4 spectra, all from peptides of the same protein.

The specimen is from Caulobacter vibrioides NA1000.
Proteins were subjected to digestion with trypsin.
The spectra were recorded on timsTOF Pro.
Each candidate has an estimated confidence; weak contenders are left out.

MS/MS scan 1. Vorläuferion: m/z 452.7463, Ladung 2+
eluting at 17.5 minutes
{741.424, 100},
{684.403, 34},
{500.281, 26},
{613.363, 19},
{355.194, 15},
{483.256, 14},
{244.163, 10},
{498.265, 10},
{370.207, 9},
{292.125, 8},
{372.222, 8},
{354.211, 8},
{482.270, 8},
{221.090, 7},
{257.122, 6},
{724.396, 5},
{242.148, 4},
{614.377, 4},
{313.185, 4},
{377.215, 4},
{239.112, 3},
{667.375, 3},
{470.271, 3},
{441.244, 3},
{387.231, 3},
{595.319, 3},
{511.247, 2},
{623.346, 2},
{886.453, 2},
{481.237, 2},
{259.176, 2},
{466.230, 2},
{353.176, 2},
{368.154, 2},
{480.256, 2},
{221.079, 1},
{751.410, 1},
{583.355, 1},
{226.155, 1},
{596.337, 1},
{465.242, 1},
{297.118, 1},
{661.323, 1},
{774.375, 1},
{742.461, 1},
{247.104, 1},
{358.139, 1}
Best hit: YGAIQQPK (confidence 99%)
Fragment ions:
ion	m/z
y2 +PK	244.163
y3 +Q	372.222
y4 +Q	500.281
y5 +I	613.363
y6 +A	684.403
y7 +G	741.424
b2 +YG	221.090
b3 +A	292.125
b6 +IQQ	661.323
y2-18	226.155
y3-18	354.211
y3-17	355.194
y4-18	482.270
y4-17	483.256
y5-17	596.337
y6-17	667.375
y7-17	724.396
IQ internal	242.148
QQ internal	257.122
AIQ internal	313.185
IQQ internal	370.207
AIQQ internal	441.244

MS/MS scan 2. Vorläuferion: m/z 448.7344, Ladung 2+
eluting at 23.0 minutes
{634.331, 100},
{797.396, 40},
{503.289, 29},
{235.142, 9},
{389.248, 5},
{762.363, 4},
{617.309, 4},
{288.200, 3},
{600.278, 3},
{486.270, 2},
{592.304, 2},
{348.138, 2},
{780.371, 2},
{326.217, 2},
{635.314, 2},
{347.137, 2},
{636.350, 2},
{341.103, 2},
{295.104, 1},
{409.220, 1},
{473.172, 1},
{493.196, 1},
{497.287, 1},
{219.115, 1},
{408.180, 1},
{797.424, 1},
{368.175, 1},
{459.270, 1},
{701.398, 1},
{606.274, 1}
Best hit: VYMNTLR (confidence 99%)
Fragment ions:
ion	m/z
y2 +LR	288.200
y3 +T	389.248
y4 +N	503.289
y5 +M	634.331
y6 +Y	797.396
y4-17	486.270
y5-17	617.309
y6-17	780.371
a2	235.142
MNT internal	347.137

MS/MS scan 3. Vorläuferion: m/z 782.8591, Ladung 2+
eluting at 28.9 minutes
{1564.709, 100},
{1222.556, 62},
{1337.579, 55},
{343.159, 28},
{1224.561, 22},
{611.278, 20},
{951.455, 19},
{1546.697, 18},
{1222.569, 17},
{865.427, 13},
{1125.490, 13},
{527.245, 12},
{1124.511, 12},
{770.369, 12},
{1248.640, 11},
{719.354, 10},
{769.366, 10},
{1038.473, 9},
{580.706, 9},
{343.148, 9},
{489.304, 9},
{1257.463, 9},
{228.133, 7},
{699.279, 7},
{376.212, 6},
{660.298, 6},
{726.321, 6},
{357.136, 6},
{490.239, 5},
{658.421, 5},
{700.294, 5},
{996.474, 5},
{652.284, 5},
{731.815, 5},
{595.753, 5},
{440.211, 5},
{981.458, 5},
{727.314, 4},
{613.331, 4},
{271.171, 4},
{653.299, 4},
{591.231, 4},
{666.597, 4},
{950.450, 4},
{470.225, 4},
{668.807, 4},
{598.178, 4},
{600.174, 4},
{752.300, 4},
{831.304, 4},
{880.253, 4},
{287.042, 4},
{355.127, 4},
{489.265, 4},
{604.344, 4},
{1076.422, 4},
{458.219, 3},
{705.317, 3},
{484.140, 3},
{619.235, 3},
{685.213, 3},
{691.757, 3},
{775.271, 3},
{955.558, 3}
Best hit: LNDPSGDFDN[Deamidated]LGATK (confidence 95%)
Fragment ions:
ion	m/z
y4	376.212
y5 +L	489.304
y7 +DN[Deamidated]	719.354
y9 +DF	981.458
y10 +G	1038.473
y11 +S	1125.490
y12 +P	1222.556
y13 +D	1337.579
y14(2+) +N	726.321
b2 +LN	228.133
b3 +D	343.159
b4 +P	440.211
b5 +S	527.245
b10	1076.422
y13-18(2+)	660.298
prec	1564.709
DPSG internal	357.136
PSGDFD internal	619.235

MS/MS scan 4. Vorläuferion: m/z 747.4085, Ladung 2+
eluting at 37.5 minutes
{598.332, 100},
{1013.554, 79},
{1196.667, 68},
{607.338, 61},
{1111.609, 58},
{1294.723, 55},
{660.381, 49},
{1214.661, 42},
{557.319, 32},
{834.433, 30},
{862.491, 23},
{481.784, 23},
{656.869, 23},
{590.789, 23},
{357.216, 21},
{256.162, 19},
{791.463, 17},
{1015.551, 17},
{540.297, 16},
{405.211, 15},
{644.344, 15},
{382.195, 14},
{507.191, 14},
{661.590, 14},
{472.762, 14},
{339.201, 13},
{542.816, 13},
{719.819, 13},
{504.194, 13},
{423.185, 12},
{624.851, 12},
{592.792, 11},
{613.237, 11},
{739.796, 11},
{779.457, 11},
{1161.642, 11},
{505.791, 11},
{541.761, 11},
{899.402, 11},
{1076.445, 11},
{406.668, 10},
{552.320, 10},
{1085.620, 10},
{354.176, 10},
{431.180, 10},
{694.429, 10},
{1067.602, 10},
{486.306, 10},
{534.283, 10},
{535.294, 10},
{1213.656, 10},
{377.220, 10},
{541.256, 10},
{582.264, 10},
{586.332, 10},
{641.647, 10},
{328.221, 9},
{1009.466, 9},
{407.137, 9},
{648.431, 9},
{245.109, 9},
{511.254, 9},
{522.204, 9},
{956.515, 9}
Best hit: FSVAVRPAQGVTVY (confidence 99%)
Fragment ions:
ion	m/z
y3 +TVY	382.195
y8	834.433
b4	405.211
b6 +VR	660.381
b10	1013.554
b12 +VT	1213.656
b12(2+)	607.338
b13(2+) +V	656.869
b12-18(2+)	598.332
b13-18	1294.723
PAQG internal	354.176

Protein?
TonB-dependent receptor (CCNA_01859, A0A0H3C8C8).

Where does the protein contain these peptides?
VYMNTLR (302-308), YGAIQQPK (431-438), FSVAVRPAQGVTVY (439-452), LNDPSGDFDNLGATK (516-530).

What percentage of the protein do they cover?
The protein has 677 residues and they cover 44 of them (6%).